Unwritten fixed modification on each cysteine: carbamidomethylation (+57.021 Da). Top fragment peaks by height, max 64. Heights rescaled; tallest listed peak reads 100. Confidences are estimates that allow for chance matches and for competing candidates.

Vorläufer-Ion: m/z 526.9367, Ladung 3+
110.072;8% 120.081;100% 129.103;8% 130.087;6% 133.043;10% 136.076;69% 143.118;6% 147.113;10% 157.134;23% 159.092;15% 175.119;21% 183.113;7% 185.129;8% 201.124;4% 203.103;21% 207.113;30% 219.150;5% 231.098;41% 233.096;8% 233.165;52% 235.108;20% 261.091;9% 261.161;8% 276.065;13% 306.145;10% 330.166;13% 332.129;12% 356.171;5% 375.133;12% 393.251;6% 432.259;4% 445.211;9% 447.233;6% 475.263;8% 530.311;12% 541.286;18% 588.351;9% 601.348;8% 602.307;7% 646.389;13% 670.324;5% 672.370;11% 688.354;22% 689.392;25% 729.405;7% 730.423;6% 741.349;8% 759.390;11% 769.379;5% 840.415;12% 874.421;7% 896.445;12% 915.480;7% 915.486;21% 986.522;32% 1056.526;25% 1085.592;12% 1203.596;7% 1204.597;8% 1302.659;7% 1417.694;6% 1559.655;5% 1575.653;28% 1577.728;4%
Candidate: MEAIINSMTLK(+43.01)ER
Assignment confidence: 0.40
Other candidates: something unlisted - 0.60
Ion assignments: 175.119 y_1, 233.096 a_2, 261.091 b_2, 332.129 b_3, 445.211 b_4, 475.263 y_3, 588.351 y_4, 672.370 y_5-NH3, 689.392 y_5

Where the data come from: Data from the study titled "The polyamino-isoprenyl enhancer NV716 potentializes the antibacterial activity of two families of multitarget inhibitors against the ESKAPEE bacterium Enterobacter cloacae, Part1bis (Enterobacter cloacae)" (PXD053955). The biological source of the sample is Enterobacter cloacae. Experimental condition: strain: ATCC 23355; material: cell lysate; extract: streptavidin enrichment of click-labelled proteins. Enzymatic digestion was performed using trypsin. The data come from Q Exactive Plus. The peak lists were processed by MaxQuant, which moves fragments of known charge to their 1+ m/z.